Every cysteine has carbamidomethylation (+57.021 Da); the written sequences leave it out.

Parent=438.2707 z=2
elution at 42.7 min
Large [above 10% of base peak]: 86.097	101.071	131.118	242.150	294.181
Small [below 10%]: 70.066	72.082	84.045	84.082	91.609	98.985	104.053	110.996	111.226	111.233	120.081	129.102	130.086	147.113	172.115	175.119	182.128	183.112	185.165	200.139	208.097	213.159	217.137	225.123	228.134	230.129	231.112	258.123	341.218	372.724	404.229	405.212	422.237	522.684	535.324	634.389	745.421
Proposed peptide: LQVIQFK (0.99)
PTMs: none
Theoretical neutral mass: 874.5276 Da
Error: -0.9 ppm
Share of listed intensity explained: 79%
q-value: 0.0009
Protein match: Short-chain specific acyl-CoA dehydrogenase, mitochondrial (ACADS, P16219)
Protein positions: 307-313
Protein's organism: Homo sapiens
Precursor neutral mass: 874.527 Da
Interpreted peaks: 147.113 is y1 +K | 294.181 is y2 +F | 422.237 is y3 +Q | 535.324 is y4 +I | 634.389 is y5 +V | 242.150 is b2 +LQ | 341.218 is b3 +V | 129.102 is y1-H2O | 130.086 is y1-NH3 | 404.229 is y3-H2O | 405.212 is y3-NH3 | 745.421 is y6-NH3 | 225.123 is b2-NH3 | 185.165 is int. VI-CO | 200.139 is int. QV-CO | 213.159 is int. VI | 228.134 is int. QV | 72.082 is immonium V | 84.045 is immonium Q-NH3 | 84.082 is immonium K-NH3 | 86.097 is immonium L/I | 101.071 is immonium Q | 120.081 is immonium F

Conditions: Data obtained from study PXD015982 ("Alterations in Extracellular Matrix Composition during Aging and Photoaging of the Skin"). This sample is of Homo sapiens origin. Sample details: material: skin, forearm (sun-exposed); extract: cellular fraction (NaCl/CHAPS). Enzyme used for proteolysis: trypsin. The spectra were recorded on LTQ Orbitrap Velos.